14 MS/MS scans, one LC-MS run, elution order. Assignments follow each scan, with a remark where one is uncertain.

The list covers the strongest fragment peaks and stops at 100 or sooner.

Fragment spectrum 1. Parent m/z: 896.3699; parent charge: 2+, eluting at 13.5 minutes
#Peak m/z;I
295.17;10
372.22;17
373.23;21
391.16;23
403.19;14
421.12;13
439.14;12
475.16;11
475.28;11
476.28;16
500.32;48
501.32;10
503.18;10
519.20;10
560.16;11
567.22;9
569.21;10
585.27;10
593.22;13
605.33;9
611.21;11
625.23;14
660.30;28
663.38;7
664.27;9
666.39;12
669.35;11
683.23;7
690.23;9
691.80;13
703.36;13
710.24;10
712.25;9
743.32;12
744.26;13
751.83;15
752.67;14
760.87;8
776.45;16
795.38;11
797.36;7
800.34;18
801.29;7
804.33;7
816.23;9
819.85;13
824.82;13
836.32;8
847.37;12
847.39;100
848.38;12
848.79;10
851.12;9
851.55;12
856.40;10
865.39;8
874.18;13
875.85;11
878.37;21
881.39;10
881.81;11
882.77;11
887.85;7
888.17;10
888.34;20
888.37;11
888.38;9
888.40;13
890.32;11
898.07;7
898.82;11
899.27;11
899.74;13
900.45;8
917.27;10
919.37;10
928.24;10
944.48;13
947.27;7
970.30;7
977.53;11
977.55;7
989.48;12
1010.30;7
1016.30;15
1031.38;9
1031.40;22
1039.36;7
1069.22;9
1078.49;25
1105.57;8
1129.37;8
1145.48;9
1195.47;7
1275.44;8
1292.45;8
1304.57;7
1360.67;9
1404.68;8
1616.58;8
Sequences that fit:
1. SSDTES[Phospho]EEALYKPGAK: unlikely, 30%
2. SSDT[Phospho]ESEEALYKPGAK: unlikely, 5%
3. S[Phospho]SDTESEEALYKPGAK: unlikely, 5%
The doubt is over which residue is modified.
Matched peaks for the first candidate: y4 at 372.22, ALYK internal at 476.28, y5 at 500.32, y6 at 663.38, y13-NH3++ at 743.32, y13++ at 751.83, y7 at 776.45, y14-H2O++ at 800.34, b7 at 816.23, precursor-H3PO4++ at 847.39, precursor-NH3++ at 887.85, b9 at 1016.30, b10-H3PO4 at 1031.40, y10 at 1105.57, b10 at 1129.37, b11 at 1292.45, y13-H3PO4 at 1404.68

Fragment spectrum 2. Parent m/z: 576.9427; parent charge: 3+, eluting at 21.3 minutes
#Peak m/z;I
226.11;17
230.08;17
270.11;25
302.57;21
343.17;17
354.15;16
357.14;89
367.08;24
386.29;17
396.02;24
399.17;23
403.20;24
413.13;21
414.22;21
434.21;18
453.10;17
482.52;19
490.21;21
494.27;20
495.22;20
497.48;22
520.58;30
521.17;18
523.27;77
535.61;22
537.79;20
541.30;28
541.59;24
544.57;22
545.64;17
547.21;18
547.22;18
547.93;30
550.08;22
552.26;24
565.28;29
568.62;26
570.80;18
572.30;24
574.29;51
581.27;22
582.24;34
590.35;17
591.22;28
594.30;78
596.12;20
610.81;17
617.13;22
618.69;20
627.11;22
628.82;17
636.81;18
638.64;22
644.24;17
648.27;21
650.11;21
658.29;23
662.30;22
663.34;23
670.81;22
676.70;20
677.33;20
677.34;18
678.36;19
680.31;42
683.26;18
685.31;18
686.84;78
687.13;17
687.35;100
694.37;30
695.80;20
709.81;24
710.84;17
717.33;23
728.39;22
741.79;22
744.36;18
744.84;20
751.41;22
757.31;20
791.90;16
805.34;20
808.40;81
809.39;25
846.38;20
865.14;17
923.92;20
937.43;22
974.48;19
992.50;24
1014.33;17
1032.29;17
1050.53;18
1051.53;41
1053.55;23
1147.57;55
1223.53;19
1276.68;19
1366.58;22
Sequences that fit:
1. SPGDPGAPLEDVAHNPR: probable, 90%
Matched peaks: PGD internal at 270.11, b4 at 357.14, y4 at 523.27, y10-H2O++ at 565.28, y10++ at 574.29, b7 at 582.24, y5 at 594.30, y13++ at 686.84, y13++ M+1 at 687.35, y14++ at 744.36, y7 at 808.40, y8 at 937.43, y9 at 1050.53, y10 at 1147.57

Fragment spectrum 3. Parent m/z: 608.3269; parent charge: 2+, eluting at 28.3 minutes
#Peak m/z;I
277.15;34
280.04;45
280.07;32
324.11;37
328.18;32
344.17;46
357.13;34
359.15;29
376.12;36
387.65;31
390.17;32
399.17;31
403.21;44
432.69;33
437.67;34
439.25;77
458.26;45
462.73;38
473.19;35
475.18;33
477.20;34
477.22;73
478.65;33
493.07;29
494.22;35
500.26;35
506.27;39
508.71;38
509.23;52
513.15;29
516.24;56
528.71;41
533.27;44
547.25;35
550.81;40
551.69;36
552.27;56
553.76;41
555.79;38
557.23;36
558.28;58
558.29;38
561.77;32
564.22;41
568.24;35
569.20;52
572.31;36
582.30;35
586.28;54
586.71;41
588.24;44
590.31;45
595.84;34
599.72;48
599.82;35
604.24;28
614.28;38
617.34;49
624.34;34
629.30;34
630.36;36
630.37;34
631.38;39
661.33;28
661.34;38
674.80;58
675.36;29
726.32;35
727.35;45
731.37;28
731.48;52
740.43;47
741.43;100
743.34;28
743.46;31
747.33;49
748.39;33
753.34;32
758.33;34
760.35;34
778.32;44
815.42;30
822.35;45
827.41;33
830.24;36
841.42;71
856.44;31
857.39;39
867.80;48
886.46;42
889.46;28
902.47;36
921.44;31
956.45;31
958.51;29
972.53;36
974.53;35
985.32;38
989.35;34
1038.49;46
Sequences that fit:
1. DKDNIGDVVIK: probable, 90%
Matched peaks: b3 at 359.15, b4 at 473.19, y10++ at 550.81, a5 at 558.28, b5 at 586.28, precursor-NH3++ at 599.82, y6 at 630.37, y7 at 743.46, b7 at 758.33, b8 at 857.39, b9 at 956.45, y9 at 972.53

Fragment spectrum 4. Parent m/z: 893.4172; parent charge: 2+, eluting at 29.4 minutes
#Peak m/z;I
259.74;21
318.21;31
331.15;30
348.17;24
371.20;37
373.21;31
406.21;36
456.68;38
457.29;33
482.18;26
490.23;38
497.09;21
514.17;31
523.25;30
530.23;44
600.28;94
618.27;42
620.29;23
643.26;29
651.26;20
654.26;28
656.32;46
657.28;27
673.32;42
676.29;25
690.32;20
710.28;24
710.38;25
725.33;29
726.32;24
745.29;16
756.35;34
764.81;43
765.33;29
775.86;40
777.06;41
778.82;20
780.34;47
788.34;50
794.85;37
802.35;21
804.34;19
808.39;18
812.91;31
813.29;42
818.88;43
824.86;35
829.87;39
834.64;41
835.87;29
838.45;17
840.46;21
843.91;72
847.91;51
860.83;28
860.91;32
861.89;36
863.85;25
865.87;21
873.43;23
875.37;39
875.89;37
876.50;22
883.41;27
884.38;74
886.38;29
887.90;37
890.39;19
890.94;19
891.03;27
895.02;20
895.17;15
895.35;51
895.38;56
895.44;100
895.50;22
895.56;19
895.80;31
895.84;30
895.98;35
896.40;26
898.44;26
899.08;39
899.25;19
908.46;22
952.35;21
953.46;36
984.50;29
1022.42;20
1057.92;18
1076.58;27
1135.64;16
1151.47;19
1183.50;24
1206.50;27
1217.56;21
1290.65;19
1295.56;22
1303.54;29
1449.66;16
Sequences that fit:
1. RDVLPEDAGTYYC[Carbamidomethyl]VK: unlikely, 35%
Matched peaks: b3 at 371.20, y3 at 406.21, y9-NH3++ at 530.23, b11-H2O++ at 600.28, y11-NH3++ at 643.26, b6 at 710.38, y7 at 890.39, b9 at 953.46, b11 at 1217.56

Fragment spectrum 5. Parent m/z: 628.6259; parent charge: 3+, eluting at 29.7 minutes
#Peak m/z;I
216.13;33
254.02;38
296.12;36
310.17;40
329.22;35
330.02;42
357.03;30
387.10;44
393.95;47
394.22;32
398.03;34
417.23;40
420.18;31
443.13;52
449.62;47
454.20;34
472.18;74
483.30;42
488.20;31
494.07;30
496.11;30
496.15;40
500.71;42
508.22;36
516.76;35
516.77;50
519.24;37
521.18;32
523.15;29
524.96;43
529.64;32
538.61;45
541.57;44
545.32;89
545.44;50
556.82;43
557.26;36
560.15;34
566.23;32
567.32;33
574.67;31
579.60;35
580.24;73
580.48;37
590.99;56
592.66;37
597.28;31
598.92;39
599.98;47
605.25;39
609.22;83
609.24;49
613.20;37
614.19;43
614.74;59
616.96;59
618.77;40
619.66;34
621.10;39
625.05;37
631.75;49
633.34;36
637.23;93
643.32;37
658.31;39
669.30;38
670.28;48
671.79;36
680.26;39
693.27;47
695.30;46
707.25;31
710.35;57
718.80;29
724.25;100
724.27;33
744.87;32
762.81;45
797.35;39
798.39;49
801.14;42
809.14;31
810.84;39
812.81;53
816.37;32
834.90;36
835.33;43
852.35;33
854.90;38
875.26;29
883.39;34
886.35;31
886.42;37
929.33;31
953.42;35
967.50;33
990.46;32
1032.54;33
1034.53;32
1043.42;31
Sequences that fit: unknown

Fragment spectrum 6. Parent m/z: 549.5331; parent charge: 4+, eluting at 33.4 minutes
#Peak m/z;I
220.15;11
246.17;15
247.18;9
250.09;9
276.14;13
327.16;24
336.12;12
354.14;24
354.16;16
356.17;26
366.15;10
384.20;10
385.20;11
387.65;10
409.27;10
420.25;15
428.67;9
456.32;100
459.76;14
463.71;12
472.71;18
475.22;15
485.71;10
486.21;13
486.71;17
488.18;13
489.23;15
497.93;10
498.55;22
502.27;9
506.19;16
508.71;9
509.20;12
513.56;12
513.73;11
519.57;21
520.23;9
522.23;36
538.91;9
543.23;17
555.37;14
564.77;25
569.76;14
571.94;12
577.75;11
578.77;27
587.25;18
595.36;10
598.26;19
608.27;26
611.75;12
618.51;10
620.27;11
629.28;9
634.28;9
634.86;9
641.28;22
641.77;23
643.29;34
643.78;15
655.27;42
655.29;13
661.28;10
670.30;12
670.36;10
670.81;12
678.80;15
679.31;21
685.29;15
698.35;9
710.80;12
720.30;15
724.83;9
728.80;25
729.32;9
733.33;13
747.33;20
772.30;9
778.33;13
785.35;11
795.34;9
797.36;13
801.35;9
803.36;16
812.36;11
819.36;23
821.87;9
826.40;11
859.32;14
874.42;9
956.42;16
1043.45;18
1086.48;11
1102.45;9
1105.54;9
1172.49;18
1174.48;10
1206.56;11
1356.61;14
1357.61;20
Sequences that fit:
1. AISHEHSPS[Dehydrated]DLEAHFVPLVK: unlikely, 10%
2. AISHEHSPSD[Dehydrated]LEAHFVPLVK: unlikely, 10%
3. AISHEHS[Dehydrated]PSDLEAHFVPLVK: unlikely, 5%
4. AIS[Dehydrated]HEHSPSDLEAHFVPLVK: unlikely, 5%
The doubt is over which residue is modified.
Matched peaks for the first candidate: y4-NH3++ at 220.15, y7++ at 420.25, y4 at 456.32, b14+++ at 498.55, b10++ at 522.23, y5 at 555.37, b11-H2O++ at 569.76, b11++ at 578.77, b12-H2O++ at 634.28, b12++ at 643.29, b13++ at 678.80, b13++ M+1 at 679.31, b14++ at 747.33, b10 at 1043.45, b13 at 1356.61, b13 M+1 at 1357.61

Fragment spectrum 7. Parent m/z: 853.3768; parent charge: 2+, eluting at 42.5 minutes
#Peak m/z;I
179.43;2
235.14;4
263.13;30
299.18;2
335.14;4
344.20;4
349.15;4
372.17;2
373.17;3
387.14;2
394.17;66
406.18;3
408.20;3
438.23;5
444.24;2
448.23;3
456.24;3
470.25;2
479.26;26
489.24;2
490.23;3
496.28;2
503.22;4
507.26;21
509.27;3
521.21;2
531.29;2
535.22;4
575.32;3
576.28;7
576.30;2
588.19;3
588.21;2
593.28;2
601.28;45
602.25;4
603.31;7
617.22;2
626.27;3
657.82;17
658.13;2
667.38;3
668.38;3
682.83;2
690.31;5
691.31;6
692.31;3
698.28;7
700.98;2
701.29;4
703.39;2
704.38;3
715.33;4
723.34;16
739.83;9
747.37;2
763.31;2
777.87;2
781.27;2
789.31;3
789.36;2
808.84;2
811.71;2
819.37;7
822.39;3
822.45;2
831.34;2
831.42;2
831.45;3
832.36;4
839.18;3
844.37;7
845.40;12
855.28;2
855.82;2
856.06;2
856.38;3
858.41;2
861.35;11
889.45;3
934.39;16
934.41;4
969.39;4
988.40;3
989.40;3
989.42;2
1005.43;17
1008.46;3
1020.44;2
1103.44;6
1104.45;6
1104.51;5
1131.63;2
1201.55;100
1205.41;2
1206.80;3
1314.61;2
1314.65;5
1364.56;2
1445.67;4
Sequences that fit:
1. EVLNFNQYYEAC[Carbamidomethyl]R: probable, 90%
Matched peaks: y2 at 335.14, y3 at 406.18, b4-H2O at 438.23, b4 at 456.24, y4 at 535.22, b5 at 603.31, y5 at 698.28, precursor-H2O++ at 844.37, b7 at 845.40, y6 at 861.35, y7 at 989.42, b8 at 1008.46, y8 at 1103.44, y8 M+1 at 1104.45, y10 at 1364.56

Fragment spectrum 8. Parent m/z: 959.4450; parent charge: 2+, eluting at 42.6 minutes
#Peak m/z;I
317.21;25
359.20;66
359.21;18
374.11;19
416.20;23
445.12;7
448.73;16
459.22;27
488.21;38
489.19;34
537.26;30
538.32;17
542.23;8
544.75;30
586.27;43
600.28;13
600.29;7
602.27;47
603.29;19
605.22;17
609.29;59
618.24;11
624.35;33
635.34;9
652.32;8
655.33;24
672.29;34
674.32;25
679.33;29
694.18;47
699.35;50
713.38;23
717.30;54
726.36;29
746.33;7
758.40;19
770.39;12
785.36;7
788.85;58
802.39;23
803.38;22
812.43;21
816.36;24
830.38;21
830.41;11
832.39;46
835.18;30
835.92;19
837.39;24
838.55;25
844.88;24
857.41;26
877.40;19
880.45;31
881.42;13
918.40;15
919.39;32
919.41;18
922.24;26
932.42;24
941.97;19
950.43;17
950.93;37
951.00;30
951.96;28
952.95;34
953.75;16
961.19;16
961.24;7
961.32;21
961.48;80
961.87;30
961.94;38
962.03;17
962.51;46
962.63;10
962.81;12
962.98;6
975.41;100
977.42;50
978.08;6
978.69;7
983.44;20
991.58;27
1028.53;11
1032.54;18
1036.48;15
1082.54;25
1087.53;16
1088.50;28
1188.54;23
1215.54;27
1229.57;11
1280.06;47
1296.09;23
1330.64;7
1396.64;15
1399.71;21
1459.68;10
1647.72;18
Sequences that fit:
1. MVIDEELLGDGHSYSPR: confident, 99%
Matched peaks: y3 at 359.20, b4 at 459.22, y9++ at 488.21, y10++ at 544.75, y5 at 609.29, b6 at 717.30, y7-H2O at 785.36, a7 at 802.39, y7 at 803.38, b7 at 830.41, y8 at 918.40, precursor-H2O++ at 950.43, precursor-NH3++ at 950.93, y9 at 975.41, y10 at 1088.50, y12 at 1330.64, b13 at 1396.64, y13 at 1459.68

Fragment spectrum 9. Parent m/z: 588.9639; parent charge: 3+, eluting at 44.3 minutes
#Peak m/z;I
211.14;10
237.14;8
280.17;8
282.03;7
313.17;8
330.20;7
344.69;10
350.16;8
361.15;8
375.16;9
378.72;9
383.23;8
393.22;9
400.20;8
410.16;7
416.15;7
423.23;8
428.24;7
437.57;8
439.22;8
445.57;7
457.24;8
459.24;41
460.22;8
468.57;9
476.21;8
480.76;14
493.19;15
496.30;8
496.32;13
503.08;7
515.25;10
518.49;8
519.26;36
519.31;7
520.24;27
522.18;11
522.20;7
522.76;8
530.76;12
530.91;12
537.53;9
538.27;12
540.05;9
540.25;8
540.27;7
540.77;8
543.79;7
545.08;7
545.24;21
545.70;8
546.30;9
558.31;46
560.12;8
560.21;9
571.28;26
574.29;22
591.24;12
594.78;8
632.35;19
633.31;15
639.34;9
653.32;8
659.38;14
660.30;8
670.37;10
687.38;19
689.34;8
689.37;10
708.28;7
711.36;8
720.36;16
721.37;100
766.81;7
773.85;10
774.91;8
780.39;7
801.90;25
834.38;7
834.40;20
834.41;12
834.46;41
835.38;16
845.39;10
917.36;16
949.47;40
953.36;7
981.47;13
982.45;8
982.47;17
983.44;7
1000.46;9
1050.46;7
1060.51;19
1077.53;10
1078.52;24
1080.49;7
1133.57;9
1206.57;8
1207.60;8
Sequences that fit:
1. YGQKPLPFDSLNT[Dehydrated]FR: unlikely, 35%
Matched peaks: b8-H2O++ at 457.24, b4-H2O at 459.24, b4-NH3 at 460.22, b9-NH3++ at 515.25, y4 at 519.26, y9-H2O++ at 530.76, a5 at 546.30, b5 at 574.29, y5 at 632.35, a6 at 659.38, b6 at 687.38, y7 at 834.41, y8 at 981.47, y9-H2O at 1060.51, y9 at 1078.52, b10 at 1133.57

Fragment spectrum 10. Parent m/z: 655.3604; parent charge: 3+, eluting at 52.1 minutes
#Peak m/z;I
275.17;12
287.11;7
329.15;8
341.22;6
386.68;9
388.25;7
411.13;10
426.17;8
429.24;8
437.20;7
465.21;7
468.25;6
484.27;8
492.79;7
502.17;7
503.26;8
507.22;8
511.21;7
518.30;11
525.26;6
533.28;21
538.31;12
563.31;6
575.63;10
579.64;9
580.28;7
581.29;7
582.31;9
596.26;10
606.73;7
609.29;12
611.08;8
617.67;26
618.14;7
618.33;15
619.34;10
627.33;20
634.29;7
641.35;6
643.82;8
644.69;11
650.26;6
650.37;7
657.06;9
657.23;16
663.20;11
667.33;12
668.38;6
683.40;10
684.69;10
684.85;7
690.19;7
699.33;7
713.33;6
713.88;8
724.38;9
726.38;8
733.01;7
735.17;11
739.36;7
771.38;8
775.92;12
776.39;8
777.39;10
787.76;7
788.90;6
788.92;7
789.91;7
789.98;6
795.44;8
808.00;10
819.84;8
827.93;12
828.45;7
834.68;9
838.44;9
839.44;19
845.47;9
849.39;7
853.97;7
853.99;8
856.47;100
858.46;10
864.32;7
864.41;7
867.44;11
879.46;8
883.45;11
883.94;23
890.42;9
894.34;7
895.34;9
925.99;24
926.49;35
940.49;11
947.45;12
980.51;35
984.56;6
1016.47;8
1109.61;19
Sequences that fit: unidentified

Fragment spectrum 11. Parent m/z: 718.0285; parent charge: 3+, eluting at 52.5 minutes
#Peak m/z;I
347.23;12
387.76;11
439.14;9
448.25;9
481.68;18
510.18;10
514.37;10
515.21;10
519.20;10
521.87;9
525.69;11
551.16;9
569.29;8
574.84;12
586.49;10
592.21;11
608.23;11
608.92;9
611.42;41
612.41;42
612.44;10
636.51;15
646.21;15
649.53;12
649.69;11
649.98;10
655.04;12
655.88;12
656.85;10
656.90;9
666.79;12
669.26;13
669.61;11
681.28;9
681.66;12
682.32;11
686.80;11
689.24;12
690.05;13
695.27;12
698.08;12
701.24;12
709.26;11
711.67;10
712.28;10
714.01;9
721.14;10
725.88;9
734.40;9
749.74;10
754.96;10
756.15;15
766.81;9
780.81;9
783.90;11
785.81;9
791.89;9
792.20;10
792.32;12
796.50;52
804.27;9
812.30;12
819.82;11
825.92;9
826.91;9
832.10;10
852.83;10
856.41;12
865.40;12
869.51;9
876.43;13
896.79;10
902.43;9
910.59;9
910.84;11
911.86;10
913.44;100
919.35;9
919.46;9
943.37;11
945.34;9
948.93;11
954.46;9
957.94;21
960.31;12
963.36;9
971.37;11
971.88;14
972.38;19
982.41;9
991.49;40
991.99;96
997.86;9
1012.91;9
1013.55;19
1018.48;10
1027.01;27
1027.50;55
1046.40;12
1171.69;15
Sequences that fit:
1. VAGVDQDC[Carbamidomethyl]HFNLGQPLILR: probable, 90%
Matched peaks: y4 at 514.37, y5 at 611.42, y12-NH3++ at 725.88, y12++ at 734.40, y13++ at 791.89, y7 at 796.50, y15++ at 913.44, y16-NH3++ at 954.46, b9 at 982.41, y17++ at 991.49, y18-NH3++ at 1018.48, y18++ at 1027.01

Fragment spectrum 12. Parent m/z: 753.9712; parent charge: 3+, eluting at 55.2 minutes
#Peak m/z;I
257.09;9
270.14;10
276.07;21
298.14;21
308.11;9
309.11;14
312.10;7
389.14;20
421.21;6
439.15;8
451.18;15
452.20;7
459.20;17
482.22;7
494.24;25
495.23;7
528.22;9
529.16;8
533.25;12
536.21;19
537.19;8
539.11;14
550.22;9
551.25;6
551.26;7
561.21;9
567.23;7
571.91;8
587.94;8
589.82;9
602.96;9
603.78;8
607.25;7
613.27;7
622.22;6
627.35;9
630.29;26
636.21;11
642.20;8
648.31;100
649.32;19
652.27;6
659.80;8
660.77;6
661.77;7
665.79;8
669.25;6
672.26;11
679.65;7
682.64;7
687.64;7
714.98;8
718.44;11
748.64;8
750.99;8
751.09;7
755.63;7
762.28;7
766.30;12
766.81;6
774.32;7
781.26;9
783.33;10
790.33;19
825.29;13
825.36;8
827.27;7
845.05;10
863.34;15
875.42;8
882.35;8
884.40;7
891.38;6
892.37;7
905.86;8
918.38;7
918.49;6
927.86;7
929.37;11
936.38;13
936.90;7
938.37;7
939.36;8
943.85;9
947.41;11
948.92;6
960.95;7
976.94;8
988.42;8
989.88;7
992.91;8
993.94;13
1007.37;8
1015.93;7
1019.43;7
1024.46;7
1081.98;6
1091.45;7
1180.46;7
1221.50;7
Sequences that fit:
1. DC[Carbamidomethyl]IFC[Carbamidomethyl]ELTDSTQC[Carbamidomethyl]PGT[Dehydrated]SMR: possible, 40%
2. DC[Carbamidomethyl]IFC[Carbamidomethyl]ELTDSTQC[Carbamidomethyl]PGTS[Dehydrated]MR: unlikely, 25%
3. DC[Carbamidomethyl]IFC[Carbamidomethyl]ELTDST[Dehydrated]QC[Carbamidomethyl]PGTSMR: unlikely, 5%
The doubt is over which residue is modified.
Matched peaks for the first candidate: b2 at 276.07, b3 at 389.14, y8-NH3++ at 451.18, y4-NH3 at 459.20, y5 at 533.25, b4 at 536.21, y6-NH3 at 613.27, y6 at 630.29, y12++ at 661.77, y14-NH3++ at 774.32, y7 at 790.33, b6 at 825.29, y8 at 918.38, y16-NH3++ at 927.86, y16++ at 936.38, b7 at 938.37, y17++ at 992.91, y9 at 1019.43, y11 at 1221.50

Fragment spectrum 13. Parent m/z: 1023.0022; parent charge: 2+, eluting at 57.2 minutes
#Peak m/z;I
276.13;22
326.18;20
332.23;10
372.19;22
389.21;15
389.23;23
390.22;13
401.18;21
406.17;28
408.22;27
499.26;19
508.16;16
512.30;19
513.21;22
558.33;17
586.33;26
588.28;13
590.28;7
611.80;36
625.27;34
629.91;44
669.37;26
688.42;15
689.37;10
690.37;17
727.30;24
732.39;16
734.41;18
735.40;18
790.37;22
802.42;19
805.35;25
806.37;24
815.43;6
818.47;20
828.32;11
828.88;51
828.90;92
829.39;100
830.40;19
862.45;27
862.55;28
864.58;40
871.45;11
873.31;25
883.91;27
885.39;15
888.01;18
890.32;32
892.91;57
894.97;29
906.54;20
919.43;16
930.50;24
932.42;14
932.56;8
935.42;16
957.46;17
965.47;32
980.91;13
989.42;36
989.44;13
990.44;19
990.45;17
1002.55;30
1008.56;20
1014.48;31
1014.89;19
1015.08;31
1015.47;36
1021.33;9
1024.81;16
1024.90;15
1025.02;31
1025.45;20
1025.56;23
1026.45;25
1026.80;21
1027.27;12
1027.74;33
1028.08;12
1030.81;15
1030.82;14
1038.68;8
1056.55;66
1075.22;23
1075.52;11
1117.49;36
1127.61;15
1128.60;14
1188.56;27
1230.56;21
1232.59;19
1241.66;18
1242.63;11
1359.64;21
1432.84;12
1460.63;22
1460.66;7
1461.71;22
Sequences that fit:
1. LFQPVTELQGQTDFEHR: confident, 99%
Matched peaks: b3-NH3 at 372.19, b6-NH3 at 669.37, b7 at 815.43, y14++ at 828.90, y15-H2O++ at 883.91, y15++ at 892.91, y7 at 932.42, y16-H2O++ at 957.46, y8 at 989.44, precursor-NH3++ at 1014.48, b9 at 1056.55, y9 at 1117.49, b11 at 1241.66, y11 at 1359.64, y12 at 1460.66

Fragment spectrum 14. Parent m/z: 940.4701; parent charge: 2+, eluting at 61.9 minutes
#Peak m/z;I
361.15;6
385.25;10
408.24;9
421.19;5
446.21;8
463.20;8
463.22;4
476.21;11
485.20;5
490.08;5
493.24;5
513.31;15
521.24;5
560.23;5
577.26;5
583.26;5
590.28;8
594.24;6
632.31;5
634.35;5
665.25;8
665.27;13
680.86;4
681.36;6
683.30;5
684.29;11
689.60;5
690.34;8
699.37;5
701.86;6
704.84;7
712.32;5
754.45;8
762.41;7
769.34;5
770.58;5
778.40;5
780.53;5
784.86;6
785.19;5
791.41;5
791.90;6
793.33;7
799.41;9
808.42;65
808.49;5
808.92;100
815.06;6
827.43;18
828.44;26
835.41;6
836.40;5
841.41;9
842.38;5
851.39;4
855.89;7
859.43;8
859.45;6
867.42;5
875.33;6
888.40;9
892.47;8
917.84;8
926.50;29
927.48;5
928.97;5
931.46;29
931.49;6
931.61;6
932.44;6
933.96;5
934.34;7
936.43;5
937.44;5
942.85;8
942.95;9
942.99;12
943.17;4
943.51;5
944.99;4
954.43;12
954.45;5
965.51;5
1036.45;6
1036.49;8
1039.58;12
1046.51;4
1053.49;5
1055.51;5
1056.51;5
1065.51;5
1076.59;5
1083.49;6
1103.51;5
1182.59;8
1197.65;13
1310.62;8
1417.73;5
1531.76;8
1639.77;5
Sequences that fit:
1. YTPTGYGTLVQEGGAPIR: confident, 99%
Matched peaks: y3 at 385.25, b4 at 463.22, y5 at 513.31, PTGYGT internal at 577.26, y13++ at 680.86, y7-H2O at 681.36, b6 at 683.30, y7 at 699.37, y16-H2O++ at 799.41, y16++ at 808.42, y16++ M+1 at 808.92, y8 at 827.43, y9 at 926.50, precursor-H2O++ at 931.49, b9-H2O at 936.43, b9-H2O M+1 at 937.44, b9 at 954.45, y10 at 1039.58, y12 at 1197.65, b12 at 1310.62, y14 at 1417.73

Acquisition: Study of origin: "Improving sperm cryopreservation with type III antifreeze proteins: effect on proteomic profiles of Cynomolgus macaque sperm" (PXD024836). Sample conditions: organism: Macaca fascicularis; material: sperm. The digestion used trypsin. The instrument in this experiment was timsTOF Pro.